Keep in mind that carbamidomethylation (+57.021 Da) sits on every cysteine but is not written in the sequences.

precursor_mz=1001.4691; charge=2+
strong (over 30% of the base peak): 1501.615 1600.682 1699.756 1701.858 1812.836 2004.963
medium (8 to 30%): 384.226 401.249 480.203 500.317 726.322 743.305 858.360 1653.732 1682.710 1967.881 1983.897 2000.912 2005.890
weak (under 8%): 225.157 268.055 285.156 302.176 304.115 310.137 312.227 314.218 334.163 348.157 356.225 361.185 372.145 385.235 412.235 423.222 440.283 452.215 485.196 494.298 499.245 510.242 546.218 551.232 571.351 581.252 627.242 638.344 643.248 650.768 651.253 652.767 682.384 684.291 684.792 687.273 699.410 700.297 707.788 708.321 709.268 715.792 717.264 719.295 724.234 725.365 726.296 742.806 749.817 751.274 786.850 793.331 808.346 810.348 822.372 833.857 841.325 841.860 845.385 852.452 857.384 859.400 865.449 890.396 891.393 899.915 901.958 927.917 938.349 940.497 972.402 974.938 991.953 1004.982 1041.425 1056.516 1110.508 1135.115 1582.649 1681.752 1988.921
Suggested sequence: TTYNTYNNSNEQAVVLGN
Estimated probability: 60%
Labelled peaks:
y_3-H2O 285.156
int. VVL 312.227
b_3-H2O 348.157
y_4-H2O 384.226
a_4 452.215
b_4 480.203
b_5 581.252
b_7 858.360
b_8 972.402
b_9-H2O 1041.425
b_13 1501.615
b_14 1600.682
b_15-H2O 1681.752
b_15-NH3 1682.710
b_15 1699.756
b_16 1812.836

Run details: Sample from Akkermansia muciniphila ATCC BAA-835. The sample: strain: ATCC BAA-835; treatment: monoculture; medium: BHI base medium; material: cell pellet; time: 24 h. Protein cleavage by trypsin. The mass spectrometer was timsTOF Pro.